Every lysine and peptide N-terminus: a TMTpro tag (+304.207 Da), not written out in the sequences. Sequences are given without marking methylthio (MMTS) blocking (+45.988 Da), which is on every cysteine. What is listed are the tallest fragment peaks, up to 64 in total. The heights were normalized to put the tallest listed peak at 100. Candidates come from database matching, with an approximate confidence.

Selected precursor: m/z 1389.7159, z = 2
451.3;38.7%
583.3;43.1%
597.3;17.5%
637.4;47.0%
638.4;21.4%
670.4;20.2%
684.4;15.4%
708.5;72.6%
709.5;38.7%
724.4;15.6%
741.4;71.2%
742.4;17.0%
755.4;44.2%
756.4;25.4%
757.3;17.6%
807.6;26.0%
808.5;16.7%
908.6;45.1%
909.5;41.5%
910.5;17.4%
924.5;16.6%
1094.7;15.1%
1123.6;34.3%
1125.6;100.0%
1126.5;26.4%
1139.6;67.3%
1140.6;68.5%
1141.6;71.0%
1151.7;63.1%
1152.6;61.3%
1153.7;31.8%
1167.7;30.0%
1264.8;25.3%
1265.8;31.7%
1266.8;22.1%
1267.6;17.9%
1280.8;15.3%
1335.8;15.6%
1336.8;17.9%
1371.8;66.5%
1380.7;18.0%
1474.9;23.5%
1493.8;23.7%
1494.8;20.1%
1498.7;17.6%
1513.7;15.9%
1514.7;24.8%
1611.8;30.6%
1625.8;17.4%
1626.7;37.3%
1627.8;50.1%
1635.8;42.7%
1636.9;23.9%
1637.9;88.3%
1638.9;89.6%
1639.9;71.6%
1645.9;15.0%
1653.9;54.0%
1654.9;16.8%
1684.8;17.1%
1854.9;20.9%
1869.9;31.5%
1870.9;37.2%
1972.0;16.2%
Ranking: no reliable match

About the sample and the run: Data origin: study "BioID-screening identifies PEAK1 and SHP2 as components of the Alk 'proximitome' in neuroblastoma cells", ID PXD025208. Sample source (organism): Homo sapiens. Recorded for this sample: strain: neuroblastoma cell line expressing inducible ALK-BirA*; material: cells; extract: streptavidin pull-down of biotinylated proteins. The peptides result from digestion with trypsin. Acquisition details: instrument Orbitrap Fusion Lumos, fragmentation CID. Expect fragment mass errors of up to 0.5 m/z.